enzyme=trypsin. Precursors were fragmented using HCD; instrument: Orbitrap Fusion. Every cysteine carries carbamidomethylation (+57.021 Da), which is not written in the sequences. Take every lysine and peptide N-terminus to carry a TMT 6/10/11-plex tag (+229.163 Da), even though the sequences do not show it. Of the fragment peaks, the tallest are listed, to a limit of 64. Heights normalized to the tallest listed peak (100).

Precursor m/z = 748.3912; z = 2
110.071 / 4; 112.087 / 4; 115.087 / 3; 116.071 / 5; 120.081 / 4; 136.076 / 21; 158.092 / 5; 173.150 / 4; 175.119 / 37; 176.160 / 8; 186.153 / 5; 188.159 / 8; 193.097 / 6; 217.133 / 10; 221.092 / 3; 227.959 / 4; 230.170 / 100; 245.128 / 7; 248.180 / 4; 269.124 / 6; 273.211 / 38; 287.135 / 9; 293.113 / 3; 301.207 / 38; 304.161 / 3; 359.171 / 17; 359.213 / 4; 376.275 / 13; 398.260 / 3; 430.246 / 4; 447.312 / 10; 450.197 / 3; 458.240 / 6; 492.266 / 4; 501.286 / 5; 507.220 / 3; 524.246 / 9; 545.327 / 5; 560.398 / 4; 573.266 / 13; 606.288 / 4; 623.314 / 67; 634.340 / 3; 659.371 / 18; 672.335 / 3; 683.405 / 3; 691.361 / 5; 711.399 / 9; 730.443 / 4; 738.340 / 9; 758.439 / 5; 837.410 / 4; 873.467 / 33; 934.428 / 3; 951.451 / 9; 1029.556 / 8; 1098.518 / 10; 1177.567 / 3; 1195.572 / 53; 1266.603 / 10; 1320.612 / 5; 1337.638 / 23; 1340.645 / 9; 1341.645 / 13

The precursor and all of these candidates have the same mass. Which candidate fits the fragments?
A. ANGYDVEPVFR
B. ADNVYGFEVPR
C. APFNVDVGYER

C

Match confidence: very strong, 99%
Peak annotations:
  112.087 imm R-NH3
  120.081 imm F
  136.076 imm Y
  158.092 y(1)-NH3
  175.119 y(1)
  193.097 int(GY-CO)
  217.133 int(PF-CO)
  221.092 int(GY)
  230.170 intact tag
  245.128 int(PF)
  273.211 a(1)
  287.135 y(2)-NH3
  293.113 int(YE)
  301.207 b(1)
  304.161 y(2)
  359.171 int(PFN)
  398.260 b(2)
  450.197 y(3)-NH3
  458.240 int(PFNV)
  507.220 y(4)-NH3
  524.246 y(4)
  545.327 b(3)
  573.266 int(PFNVD)
  606.288 y(5)-NH3
  623.314 y(5)
  659.371 b(4)
  672.335 int(PFNVDV)
  730.443 a(5)
  738.340 y(6)
  758.439 b(5)
  837.410 y(7)
  873.467 b(6)
  934.428 y(8)-NH3
  951.451 y(8)
  1029.556 b(8)
  1098.518 y(9)
  1177.567 y(10)-H2O
  1195.572 y(10)